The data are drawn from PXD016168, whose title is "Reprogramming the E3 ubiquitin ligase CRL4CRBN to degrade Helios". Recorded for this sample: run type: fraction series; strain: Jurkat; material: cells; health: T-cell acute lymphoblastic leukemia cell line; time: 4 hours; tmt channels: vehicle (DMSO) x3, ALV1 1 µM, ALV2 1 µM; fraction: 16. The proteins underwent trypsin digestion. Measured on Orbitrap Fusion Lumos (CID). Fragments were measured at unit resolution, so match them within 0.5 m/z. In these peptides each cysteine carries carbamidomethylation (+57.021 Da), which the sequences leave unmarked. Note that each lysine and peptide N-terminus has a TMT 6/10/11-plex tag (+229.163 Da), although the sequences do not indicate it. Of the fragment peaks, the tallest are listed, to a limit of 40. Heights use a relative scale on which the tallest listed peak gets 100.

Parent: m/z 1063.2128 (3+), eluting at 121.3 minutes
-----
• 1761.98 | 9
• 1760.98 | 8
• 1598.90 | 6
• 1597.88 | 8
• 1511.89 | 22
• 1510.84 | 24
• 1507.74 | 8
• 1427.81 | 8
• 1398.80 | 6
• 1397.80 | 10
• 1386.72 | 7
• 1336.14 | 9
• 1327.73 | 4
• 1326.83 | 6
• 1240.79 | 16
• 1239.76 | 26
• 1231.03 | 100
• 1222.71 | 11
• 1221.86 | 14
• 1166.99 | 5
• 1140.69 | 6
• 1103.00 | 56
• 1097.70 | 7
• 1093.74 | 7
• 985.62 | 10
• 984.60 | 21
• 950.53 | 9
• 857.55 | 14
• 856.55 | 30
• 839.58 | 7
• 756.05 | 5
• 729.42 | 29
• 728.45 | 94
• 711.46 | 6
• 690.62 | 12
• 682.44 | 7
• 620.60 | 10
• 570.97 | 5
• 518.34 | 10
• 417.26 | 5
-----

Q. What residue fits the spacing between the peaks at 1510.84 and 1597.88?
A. Measured gap 87.04 versus residue mass 87.03: a match to serine (S).

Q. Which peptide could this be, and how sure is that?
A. {"QPNISDQQVSALSYSDQIQQPLTNQR": "99%"}

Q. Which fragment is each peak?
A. 417.26 y3 +NQR | 518.34 y4 +T | 728.45 y6 +PL | 856.55 y7 +Q | 984.60 y8 +Q | 1097.70 y9 +I | 1427.81 y12 +SDQ | 682.44 b4 | 1140.69 b8 | 570.97 b8++ | 1239.76 b9 +V | 620.60 b9++ | 1397.80 b11 +SA | 1510.84 b12 +L | 756.05 b12++ | 1597.88 b13 +S | 1760.98 b14 +Y | 1103.00 b18++ | 1166.99 b19++ +Q | 1231.03 b20++ +Q | 1336.14 b22++ +PL | 711.46 y6-NH3 | 1093.74 b18-H2O++ | 1221.86 b20-H2O++ | 729.42 y6 iso1 | 857.55 y7 iso1 | 985.62 y8 iso1 | 1240.79 b9 iso1 | 1398.80 b11 iso1 | 1511.89 b12 iso1 | 1598.90 b13 iso1 | 1761.98 b14 iso1